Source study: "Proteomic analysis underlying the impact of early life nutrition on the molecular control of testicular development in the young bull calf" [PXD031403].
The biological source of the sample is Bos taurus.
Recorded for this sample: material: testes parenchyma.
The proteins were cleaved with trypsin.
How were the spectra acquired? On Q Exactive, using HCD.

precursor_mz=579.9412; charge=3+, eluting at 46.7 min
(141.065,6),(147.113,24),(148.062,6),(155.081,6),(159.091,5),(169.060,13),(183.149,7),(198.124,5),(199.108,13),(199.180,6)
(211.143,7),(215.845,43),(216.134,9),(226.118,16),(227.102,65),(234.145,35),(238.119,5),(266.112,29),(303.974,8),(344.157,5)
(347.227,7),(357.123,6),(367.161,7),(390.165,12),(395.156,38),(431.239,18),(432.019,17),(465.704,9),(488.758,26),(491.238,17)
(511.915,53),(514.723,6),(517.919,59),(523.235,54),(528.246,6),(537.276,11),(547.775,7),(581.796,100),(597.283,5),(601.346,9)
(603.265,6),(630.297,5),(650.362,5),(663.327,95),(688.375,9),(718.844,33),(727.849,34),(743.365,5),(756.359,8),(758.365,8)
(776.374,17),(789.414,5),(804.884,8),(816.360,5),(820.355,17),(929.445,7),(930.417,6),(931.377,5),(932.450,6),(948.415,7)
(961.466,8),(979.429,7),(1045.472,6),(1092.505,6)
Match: EGPEYWDRETQISK
Confidence: near certain
Alternative assignments: none
Elemental formula: C76H112N20O27
Theoretical neutral mass: 1736.8006 Da
Precursor mass error: +0.7 ppm
Explained intensity: 59%
Bond coverage: 10 of 13
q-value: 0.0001
Observed mass: 1736.802 Da
Marked peaks: 147.113 [y1]; 155.081 [int GP]; 159.091 [immonium W]; 169.060 [b2-H2O]; 199.108 [int PE-CO]; 216.134 [y2-H2O]; 227.102 [int PE]; 234.145 [y2]; 266.112 [b3-H2O]; 347.227 [y3]; 390.165 [int PEY]; 395.156 [b4-H2O]; 431.239 [y7²⁺]; 488.758 [y8²⁺]; 517.919 [y12³⁺]; 581.796 [y9²⁺]; 663.327 [y10²⁺]; 718.844 [y11-H2O²⁺]; 727.849 [y11²⁺]; 776.374 [y12²⁺]; 804.884 [y13²⁺]